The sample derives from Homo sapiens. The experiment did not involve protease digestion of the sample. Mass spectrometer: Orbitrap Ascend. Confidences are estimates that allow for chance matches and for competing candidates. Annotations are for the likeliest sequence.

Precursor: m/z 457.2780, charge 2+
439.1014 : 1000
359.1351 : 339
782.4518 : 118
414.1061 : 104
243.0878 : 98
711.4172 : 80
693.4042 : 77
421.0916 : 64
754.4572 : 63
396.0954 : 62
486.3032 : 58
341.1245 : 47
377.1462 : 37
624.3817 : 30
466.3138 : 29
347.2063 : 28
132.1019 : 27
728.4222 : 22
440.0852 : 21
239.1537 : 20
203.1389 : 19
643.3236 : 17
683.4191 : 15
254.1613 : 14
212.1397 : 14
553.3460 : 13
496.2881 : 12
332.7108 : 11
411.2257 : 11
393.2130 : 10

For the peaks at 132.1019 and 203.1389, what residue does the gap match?
The separation is 71.0370, consistent with alanine (A) at residue mass 71.0371.

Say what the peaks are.
132.1019 -> y1 | 203.1389 -> y2 | 254.1613 -> b2 | 347.2063 -> b7-H2O++ | 466.3138 -> b4 | 553.3460 -> b5 | 624.3817 -> b6 | 683.4191 -> a7 | 693.4042 -> b7-H2O | 711.4172 -> b7 | 754.4572 -> a8 | 782.4518 -> b8

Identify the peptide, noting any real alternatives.
RPLVSASAL, probability 0.99

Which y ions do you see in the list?
y1 and y2.

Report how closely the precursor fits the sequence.
The theoretical m/z is 457.2769, which gives an error of +2.4 ppm.